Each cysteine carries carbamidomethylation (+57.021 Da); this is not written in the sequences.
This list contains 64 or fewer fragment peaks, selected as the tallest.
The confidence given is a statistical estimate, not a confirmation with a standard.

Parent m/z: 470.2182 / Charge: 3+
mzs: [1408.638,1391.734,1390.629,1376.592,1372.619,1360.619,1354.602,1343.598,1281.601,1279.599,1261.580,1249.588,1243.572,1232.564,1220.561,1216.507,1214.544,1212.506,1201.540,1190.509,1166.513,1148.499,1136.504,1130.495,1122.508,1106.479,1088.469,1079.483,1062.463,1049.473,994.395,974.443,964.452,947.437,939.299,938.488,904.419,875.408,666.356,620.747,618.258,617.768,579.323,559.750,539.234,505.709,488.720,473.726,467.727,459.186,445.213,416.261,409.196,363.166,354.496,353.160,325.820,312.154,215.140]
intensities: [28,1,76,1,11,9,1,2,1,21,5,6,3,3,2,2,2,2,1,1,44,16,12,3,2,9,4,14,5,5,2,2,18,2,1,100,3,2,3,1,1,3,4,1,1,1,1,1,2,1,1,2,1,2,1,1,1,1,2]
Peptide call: none found
Observed mass: 1407.633 Da

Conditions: The sample was prepared from Homo sapiens. Sample conditions: strain: Caco-2; material: cells. Peptides were produced with trypsin as the protease. The instrument used was Q Exactive. Peaks come from MaxQuant's processed lists, in which most multiply charged fragments are given as 1+.